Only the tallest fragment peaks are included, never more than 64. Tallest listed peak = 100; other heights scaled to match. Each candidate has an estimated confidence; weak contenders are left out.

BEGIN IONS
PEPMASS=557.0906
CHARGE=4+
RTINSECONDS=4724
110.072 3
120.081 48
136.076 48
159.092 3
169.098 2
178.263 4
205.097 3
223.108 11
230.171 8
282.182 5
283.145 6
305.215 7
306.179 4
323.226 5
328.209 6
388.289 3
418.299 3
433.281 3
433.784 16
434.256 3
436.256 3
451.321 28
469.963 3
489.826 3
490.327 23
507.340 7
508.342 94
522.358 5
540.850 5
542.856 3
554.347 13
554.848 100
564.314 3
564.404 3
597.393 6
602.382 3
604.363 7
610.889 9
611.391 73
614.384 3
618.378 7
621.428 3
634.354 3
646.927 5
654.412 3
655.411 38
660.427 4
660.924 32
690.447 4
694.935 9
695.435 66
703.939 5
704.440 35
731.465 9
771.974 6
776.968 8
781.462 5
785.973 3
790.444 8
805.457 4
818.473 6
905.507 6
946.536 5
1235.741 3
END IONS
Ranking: {"[+304.2071]-EK[+304.2071]LELVSYFGK[+304.2071]": 0.99}
Mass error: +2.0 ppm
Cleavages seen: 10 of 10
Precursor neutral mass: 2224.333 Da
Peak annotations: 451.321 -> y1, 508.342 -> y2, 655.411 -> y3, 328.209 -> y3++, 818.473 -> y4, 905.507 -> y5, 434.256 -> b1, 433.784 -> b2++, 490.327 -> b3++, 554.848 -> b4++, 611.391 -> b5++, 660.924 -> b6++, 704.440 -> b7++, 785.973 -> b8++, 602.382 -> b5-H2O++, 695.435 -> b7-H2O++, 776.968 -> b8-H2O++, 205.097 -> int(FG), 120.081 -> imm F, 136.076 -> imm Y, 305.215 -> tag ion
Another precursor seems to contribute: [+304.2071]-LGEWVGLC[+57.0215]K[+304.2071] (3+), giving 604.363 -> b3, 781.462 -> y4, 790.444 -> b4, 946.536 -> b6

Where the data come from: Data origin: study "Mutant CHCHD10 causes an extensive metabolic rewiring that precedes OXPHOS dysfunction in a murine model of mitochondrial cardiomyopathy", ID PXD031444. Derived from Mus musculus. The peptides result from digestion with trypsin. The spectra come from Orbitrap Fusion Lumos, and fragmentation was by HCD.